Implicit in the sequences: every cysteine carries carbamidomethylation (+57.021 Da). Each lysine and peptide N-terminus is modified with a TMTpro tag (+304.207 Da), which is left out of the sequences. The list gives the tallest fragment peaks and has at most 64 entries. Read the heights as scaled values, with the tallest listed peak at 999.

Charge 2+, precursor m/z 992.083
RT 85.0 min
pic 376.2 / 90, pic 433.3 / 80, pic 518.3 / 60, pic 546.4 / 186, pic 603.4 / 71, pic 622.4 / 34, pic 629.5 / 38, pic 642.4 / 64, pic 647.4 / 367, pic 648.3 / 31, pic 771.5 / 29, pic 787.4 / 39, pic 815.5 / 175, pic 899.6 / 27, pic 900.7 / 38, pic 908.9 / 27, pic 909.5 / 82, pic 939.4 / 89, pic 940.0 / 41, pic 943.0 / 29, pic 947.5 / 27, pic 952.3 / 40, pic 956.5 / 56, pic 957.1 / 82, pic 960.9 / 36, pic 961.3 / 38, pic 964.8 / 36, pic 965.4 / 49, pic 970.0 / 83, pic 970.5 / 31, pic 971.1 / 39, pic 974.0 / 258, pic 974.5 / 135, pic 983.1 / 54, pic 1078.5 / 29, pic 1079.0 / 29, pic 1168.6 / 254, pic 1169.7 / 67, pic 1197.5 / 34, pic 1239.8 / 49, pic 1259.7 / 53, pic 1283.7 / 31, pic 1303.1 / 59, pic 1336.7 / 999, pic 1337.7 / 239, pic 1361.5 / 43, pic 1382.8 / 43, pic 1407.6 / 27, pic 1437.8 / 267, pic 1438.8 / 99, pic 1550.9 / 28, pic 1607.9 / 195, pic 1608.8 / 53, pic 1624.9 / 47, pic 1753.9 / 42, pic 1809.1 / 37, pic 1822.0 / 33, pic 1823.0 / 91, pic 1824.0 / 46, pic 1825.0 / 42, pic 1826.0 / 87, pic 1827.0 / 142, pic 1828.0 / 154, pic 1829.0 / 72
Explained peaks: 771.5: y7 | 899.6: y8 | 1168.6: y11 | 1239.8: y12 | 1336.7: y13 | 1437.8: y14 | 1550.9: y15 | 1607.9: y16 | 376.2: b1 | 433.3: b2 | 546.4: b3 | 647.4: b4 | 815.5: b6 | 1283.7: b11 | 1382.8: b12 | 1624.9: b14 | 1809.1: b16 | 629.5: b4-18 | 518.3: a3 | 787.4: a6 | 983.1: prec-18(2+) | 648.3: b4 13C | 1169.7: y11 13C | 1337.7: y13 13C | 1438.8: y14 13C | 1608.8: y16 13C
Matches:
1) AGLTPAPATQAVIEAIR - almost certain
Modified residues: only the fixed ones; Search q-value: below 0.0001; From protein: Histidine ammonia-lyase (hutH, A0A291QF73); Precursor neutral mass: 1982.151 Da; Order not shown by the fragments: P7-T9, I13-E14, A15-I16

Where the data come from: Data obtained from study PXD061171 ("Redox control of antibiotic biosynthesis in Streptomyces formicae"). Sample organism: Streptomyces formicae. Recorded for this sample: material: whole-cell biomass; medium: SFM agar; time: 5 days growth. Proteins were cut into peptides with trypsin. How were the spectra acquired? On Orbitrap Eclipse, using CID. MS2 resolution: low (0.5 m/z tolerance).